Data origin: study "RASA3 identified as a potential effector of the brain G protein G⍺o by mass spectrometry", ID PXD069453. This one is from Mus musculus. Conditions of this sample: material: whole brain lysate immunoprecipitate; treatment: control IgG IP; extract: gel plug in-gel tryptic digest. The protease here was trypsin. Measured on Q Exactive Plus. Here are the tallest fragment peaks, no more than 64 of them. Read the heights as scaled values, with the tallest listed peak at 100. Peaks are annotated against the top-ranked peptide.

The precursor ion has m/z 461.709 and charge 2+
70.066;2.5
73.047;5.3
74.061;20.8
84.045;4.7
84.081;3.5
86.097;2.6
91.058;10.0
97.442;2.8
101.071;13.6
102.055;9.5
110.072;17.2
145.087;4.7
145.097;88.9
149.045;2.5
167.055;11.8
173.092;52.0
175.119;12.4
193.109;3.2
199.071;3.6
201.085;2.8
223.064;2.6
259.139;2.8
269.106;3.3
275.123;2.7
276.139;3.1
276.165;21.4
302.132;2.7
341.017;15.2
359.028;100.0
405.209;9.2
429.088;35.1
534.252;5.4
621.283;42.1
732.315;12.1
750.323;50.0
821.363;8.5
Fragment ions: 74.06 = a1; 84.05 = imm(E-18); 102.06 = imm(E); 145.10 = a2; 173.09 = b2; 175.12 = y1; 201.09 = int(AQ[Deamidated]); 259.14 = y2-17; 276.17 = y2; 302.13 = b3; 405.21 = y3; 534.25 = y4; 621.28 = y5; 732.32 = y6-18; 750.32 = y6; 821.36 = y7
Match: TAQ[Deamidated]SEETR [99%]
Formula: C35H59N11O18 | Share of listed intensity explained: 58% | Bonds covered: 7 of 7 | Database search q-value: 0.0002 | Source protein: Calcium/calmodulin-dependent protein kinase type II subunit alpha (Camk2a, P11798) | Position in protein: 446-453 | Taxon: Mus musculus | Observed mass: 921.403 Da